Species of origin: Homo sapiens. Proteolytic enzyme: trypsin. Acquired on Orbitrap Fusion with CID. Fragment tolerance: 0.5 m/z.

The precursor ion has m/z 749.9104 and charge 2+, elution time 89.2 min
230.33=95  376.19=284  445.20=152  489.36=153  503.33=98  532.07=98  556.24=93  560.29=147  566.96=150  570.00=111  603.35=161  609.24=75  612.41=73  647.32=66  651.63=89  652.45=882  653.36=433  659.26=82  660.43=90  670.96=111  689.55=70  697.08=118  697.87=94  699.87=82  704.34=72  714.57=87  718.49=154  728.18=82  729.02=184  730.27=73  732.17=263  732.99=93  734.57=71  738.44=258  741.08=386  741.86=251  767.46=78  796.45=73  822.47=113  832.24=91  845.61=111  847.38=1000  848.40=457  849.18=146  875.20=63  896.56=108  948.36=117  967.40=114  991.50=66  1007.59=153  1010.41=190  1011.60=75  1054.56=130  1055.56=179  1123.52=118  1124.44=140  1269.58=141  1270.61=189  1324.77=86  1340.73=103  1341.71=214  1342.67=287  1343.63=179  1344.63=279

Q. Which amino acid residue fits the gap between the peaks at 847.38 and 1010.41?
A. Here the gap is 163.03, a match for tyrosine (Y) with its residue mass of 163.06.

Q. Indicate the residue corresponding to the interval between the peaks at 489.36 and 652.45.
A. Subtraction gives 163.09, which matches the residue mass of tyrosine (Y) (163.06).

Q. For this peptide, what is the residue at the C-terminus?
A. It is lysine (K).

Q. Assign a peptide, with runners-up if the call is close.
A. (+229.16)-SQSAEDYLK(+229.16) [firm, 99%]

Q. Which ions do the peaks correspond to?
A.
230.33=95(?)  376.19=284(y1)  445.20=152(b2)  489.36=153(y2)  503.33=98(?)  532.07=98(?)  556.24=93(?)  560.29=147(?)  566.96=150(?)  570.00=111(?)  603.35=161(b4)  609.24=75(?)  612.41=73(?)  647.32=66(?)  651.63=89(?)  652.45=882(y3)  653.36=433(y3 isotope)  659.26=82(?)  660.43=90(?)  670.96=111(?)  689.55=70(?)  697.08=118(?)  697.87=94(?)  699.87=82(?)  704.34=72(a5)  714.57=87(?)  718.49=154(?)  728.18=82(?)  729.02=184(?)  730.27=73(?)  732.17=263(?)  732.99=93(?)  734.57=71(?)  738.44=258(?)  741.08=386(prec-H2O++)  741.86=251(?)  767.46=78(y4)  796.45=73(?)  822.47=113(?)  832.24=91(?)  845.61=111(?)  847.38=1000(b6)  848.40=457(b6 isotope)  849.18=146(?)  875.20=63(?)  896.56=108(y5)  948.36=117(?)  967.40=114(y6)  991.50=66(?)  1007.59=153(?)  1010.41=190(b7)  1011.60=75(b7 isotope)  1054.56=130(y7)  1055.56=179(?)  1123.52=118(b8)  1124.44=140(?)  1269.58=141(?)  1270.61=189(?)  1324.77=86(?)  1340.73=103(?)  1341.71=214(?)  1342.67=287(?)  1343.63=179(?)  1344.63=279(?)

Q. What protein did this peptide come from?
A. Ubinuclein-2 (UBN2, Q6ZU65), residues 631 to 639.

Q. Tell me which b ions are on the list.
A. b2, b4, b6, b7 and b8.

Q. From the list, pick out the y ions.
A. y1, y2, y3, y4, y5, y6 and y7.

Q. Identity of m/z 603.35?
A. Peak m/z 603.35 -> b4: the first 4 residues (SQSA), charge 1+.